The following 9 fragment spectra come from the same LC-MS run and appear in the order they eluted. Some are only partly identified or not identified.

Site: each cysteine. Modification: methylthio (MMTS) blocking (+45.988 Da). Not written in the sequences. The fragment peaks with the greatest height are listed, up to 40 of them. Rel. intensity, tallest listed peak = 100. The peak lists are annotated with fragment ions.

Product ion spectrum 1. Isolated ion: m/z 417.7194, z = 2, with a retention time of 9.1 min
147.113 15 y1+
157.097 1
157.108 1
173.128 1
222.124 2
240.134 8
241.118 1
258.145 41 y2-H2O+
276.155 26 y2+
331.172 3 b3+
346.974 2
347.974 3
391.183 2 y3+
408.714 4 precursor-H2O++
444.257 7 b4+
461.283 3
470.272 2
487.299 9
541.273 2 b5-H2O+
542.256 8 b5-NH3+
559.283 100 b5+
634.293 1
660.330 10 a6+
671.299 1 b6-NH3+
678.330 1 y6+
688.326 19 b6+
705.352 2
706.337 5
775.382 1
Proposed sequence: RSSLDEK
How sure: firm, 99%
Precursor error: -0.1 ppm; Stretches of unproven order: none

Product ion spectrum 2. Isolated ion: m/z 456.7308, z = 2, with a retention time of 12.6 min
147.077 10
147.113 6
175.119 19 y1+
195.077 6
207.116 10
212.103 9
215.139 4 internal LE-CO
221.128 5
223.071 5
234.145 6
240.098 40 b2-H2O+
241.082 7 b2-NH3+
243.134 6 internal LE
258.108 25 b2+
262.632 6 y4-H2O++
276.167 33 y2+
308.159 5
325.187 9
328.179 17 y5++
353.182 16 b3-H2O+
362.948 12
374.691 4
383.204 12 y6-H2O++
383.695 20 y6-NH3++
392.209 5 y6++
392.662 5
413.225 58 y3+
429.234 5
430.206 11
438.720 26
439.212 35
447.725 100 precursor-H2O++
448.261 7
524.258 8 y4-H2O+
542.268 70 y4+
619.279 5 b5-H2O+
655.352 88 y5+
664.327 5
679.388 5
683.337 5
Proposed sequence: EQLEHTR
How sure: firm, 99%
Precursor error: +1.0 ppm; Stretches of unproven order: none

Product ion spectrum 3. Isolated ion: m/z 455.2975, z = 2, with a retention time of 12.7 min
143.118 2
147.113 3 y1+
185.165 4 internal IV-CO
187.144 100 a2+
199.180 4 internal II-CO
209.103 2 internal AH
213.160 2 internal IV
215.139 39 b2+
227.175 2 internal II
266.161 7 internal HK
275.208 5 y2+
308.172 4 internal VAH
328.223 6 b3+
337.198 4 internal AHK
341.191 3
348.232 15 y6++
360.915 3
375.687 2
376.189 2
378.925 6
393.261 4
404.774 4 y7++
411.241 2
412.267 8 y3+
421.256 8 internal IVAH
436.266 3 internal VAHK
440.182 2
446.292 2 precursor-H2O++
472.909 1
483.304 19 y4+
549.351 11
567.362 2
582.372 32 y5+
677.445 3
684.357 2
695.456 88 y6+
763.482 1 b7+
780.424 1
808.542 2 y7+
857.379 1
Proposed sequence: TIIVAHKK
How sure: firm, 99%
Precursor error: -0.3 ppm; Stretches of unproven order: none

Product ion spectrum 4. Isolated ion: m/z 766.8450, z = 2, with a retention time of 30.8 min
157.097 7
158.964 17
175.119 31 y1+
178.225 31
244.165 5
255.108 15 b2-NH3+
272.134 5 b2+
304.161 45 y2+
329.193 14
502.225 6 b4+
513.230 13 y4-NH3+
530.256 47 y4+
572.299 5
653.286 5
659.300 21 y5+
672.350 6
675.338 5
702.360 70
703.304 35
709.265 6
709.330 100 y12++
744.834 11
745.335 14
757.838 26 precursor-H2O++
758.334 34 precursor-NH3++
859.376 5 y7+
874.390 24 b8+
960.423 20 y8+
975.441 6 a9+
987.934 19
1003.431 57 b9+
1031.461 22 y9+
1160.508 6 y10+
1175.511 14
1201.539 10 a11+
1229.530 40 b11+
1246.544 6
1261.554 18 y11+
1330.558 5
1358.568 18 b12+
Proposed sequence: DRTEATAEEPEER
How sure: firm, 99%
Precursor error: +0.3 ppm; Stretches of unproven order: A7-E8, P10-E11

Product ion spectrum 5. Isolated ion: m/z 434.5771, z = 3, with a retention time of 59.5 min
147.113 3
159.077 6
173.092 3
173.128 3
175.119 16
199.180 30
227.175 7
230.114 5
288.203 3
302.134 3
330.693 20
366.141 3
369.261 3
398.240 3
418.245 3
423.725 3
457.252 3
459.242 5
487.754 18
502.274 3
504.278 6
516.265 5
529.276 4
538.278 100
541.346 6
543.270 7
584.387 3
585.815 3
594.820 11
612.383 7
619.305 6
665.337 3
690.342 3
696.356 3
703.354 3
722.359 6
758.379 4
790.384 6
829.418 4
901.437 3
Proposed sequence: unknown

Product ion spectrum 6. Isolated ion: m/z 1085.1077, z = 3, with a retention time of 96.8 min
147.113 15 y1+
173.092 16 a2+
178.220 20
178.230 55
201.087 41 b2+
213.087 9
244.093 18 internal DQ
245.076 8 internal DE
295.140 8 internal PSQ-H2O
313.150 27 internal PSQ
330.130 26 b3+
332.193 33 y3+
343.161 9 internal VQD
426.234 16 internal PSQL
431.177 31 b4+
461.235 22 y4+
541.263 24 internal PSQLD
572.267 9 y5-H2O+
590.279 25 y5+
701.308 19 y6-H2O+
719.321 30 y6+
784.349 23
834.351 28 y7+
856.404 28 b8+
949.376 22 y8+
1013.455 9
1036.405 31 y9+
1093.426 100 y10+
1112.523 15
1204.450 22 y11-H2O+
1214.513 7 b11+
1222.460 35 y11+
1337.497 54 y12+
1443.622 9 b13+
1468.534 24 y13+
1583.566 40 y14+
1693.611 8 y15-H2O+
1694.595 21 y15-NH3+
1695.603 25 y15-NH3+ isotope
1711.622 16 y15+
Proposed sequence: AEETPSQLDQDTQVQDMDEGSDDEEEGQK
How sure: firm, 99%
Precursor error: +0.1 ppm; Stretches of unproven order: A1-E2, P5-L8, D9-D11, T12-Q13, G27-Q28

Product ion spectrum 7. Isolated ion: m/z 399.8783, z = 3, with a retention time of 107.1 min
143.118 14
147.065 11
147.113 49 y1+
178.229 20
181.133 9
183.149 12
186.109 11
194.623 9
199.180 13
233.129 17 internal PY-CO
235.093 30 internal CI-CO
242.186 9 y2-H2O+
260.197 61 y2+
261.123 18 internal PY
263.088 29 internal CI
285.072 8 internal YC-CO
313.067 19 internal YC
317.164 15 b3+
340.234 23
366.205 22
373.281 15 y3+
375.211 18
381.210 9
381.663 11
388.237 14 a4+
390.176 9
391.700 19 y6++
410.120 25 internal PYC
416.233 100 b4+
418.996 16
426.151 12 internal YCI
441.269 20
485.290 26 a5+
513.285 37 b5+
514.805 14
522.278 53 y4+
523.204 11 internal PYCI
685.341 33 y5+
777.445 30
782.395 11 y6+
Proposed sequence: KMGVPYCIIK
How sure: firm, 99%
Precursor error: +0.9 ppm; Stretches of unproven order: K1-G3

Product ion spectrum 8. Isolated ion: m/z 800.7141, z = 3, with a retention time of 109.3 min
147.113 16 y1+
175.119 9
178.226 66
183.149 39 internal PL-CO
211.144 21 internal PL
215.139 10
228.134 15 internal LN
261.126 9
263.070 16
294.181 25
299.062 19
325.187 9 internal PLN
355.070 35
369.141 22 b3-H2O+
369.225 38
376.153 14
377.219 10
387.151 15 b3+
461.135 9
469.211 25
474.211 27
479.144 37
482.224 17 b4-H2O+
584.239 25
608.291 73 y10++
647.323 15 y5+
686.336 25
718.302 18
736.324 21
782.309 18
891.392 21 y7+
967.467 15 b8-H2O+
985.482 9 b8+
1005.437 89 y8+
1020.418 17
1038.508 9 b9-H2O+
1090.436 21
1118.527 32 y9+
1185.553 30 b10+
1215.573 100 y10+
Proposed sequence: EEQLKIDEAEPLNDEELEEK
How sure: good, 90%
Precursor error: -1.0 ppm; Stretches of unproven order: E1-Q3, L4-E8, A9-E10, D14-E15, E16-E19

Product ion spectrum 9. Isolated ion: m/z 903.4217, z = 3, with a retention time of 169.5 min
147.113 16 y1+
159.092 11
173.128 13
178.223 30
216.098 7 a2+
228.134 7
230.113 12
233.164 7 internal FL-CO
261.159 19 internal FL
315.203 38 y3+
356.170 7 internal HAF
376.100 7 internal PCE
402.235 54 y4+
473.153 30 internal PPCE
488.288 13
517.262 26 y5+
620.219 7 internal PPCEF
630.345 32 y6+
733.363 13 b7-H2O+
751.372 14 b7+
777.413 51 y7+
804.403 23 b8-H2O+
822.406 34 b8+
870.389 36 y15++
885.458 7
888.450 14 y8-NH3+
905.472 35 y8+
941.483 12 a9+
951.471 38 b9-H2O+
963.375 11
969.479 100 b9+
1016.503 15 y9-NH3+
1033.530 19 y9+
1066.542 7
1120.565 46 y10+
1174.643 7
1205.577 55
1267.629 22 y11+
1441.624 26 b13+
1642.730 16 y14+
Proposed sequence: ENTGVLHAFPPCEFSQQFLDSPAK
How sure: firm, 99%
Precursor error: +0.8 ppm; Stretches of unproven order: E1-H7, P11-E13, P22-A23

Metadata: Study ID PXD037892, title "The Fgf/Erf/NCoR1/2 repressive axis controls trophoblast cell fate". The sample derives from Mus musculus. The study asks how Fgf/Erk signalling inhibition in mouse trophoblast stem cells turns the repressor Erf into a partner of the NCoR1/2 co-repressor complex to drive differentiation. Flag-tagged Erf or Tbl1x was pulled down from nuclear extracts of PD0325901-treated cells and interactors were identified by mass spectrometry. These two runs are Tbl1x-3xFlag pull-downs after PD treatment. Digestion was done with trypsin. Which fragmentation method? HCD.